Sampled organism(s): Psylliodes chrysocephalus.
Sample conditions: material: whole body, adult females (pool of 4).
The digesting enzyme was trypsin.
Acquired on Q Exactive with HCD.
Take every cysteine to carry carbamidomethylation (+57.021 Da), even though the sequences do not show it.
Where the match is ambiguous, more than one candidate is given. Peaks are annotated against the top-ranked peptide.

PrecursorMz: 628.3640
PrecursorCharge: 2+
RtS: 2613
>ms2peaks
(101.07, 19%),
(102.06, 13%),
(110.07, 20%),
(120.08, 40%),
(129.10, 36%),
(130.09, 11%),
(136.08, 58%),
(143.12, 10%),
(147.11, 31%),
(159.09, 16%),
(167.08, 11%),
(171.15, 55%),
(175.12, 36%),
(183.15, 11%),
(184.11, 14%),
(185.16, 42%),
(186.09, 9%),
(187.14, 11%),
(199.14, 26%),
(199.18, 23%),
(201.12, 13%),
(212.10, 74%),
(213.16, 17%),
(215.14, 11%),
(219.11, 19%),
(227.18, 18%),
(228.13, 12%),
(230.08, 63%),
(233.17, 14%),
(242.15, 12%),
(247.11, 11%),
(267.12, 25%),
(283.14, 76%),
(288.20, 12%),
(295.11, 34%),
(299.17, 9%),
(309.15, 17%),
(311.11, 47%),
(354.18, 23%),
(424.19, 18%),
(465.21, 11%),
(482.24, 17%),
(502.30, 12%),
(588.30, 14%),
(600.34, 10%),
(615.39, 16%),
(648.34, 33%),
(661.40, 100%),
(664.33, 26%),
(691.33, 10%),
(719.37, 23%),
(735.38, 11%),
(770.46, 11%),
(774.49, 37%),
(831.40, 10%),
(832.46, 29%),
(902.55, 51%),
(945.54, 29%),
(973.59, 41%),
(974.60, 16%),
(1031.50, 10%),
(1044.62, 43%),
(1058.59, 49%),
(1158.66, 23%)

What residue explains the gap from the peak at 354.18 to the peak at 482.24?
Measured gap 128.06 versus residue mass 128.06: a match to glutamine (Q).

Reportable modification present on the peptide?
No reportable modification.

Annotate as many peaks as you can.
ion	m/z
Q immonium	101.07
Y immonium	136.08
y1	175.12
a2	184.11
b2	212.10
b3	283.14
b4	354.18
b5-NH3	465.21
b5	482.24
y5	661.40
y6	774.49
y7	902.55
y8	973.59
y9	1044.62
y10	1158.66

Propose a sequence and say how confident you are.
PNAAQLPIIYR [99%]

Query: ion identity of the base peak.
At m/z 661.40 the ion is y5, which denotes the last 5 residues (PIIYR), charge 1+.

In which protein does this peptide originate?
Prohibitin (PSYICH_LOCUS3127, A0A9P0CH14), residues 114 to 124.

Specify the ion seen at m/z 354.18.
The peak at m/z 354.18 is b4: the first 4 residues (PNAA), charge 1+.